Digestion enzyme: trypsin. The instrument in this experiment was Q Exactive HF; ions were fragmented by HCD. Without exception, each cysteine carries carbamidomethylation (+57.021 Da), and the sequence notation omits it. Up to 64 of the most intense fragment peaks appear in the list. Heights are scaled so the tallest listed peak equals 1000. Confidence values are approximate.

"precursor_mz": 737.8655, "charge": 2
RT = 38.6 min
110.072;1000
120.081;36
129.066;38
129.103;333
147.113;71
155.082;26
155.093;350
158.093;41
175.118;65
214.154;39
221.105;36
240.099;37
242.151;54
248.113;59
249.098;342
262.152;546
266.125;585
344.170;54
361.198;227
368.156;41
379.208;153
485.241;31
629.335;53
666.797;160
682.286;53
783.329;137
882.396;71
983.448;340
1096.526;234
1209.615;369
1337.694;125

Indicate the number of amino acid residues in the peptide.
13 residues.

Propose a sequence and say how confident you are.
HQLITVTMSSDSR (secure)

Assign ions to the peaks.
110.072 [imm. H]; 158.093 [y1-NH3]; 175.118 [y1]; 214.154 [QL-CO internal]; 242.151 [QL internal]; 248.113 [b2-H2O]; 249.098 [b2-NH3]; 262.152 [y2]; 266.125 [b2]; 361.198 [b3-H2O]; 379.208 [b3]; 682.286 [y6]; 783.329 [y7]; 882.396 [y8]; 983.448 [y9]; 1096.526 [y10]; 1209.615 [y11]